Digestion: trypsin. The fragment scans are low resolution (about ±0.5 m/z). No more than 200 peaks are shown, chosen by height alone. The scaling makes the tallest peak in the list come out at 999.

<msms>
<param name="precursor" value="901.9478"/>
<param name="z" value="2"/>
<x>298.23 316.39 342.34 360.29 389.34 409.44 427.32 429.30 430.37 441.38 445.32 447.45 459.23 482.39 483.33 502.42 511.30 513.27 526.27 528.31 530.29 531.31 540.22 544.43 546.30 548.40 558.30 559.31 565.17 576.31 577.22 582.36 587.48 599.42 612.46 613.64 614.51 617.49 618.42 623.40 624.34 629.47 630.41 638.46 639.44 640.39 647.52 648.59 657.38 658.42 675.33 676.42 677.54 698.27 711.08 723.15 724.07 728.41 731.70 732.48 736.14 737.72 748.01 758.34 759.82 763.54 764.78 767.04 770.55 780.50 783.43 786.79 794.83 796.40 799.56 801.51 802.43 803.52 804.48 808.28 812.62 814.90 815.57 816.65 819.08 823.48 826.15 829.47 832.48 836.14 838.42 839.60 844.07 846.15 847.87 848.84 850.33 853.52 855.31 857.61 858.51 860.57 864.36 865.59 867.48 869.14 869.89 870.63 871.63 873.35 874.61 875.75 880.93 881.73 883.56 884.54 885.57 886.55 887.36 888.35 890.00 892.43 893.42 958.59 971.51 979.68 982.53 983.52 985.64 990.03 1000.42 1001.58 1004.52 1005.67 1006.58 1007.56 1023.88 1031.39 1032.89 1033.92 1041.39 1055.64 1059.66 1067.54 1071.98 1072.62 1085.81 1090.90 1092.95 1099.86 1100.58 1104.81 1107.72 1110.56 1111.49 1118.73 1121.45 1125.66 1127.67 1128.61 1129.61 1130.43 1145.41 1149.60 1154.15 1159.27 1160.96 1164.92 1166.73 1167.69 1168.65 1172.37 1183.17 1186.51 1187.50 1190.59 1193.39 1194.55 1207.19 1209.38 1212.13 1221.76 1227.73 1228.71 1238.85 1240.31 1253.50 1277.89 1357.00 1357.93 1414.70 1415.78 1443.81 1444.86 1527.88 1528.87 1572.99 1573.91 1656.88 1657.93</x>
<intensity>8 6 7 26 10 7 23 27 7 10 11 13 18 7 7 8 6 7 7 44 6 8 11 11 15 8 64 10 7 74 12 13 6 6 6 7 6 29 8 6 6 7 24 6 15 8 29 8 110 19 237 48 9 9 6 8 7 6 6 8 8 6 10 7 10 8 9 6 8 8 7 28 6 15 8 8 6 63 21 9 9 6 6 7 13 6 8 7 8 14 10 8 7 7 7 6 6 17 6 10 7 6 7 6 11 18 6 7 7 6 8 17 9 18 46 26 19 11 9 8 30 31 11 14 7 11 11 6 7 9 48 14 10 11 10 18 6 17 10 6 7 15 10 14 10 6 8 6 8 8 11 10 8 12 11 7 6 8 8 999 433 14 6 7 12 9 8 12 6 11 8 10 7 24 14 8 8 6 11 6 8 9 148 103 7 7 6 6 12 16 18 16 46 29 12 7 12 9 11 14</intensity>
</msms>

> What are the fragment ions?
y5 at 617.49; y6 at 803.52; y9 at 1128.61; y10 at 1227.73; y12 at 1443.81; b3 at 360.29; b5 at 576.31; b6 at 675.33; b9 at 1000.42; b10 at 1186.51; b4-H2O at 429.30; b5-H2O at 558.30; b6-H2O at 657.38; b8-H2O at 883.56; a6 at 647.52; b4-H2O isotope at 430.37; b5-H2O isotope at 559.31; b5 isotope at 577.22; y5 isotope at 618.42; b6-H2O isotope at 658.42; b6 isotope at 676.42; y6 isotope at 804.48; b9 isotope at 1001.58; y9 isotope at 1129.61; b10 isotope at 1187.50; y10 isotope at 1228.71; y12 isotope at 1444.86

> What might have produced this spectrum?
MVESEVPEVWDILEK (99%)

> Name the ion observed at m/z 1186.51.
m/z 1186.51 is assigned as b10, that is, the first 10 residues (MVESEVPEVW), charge 1+.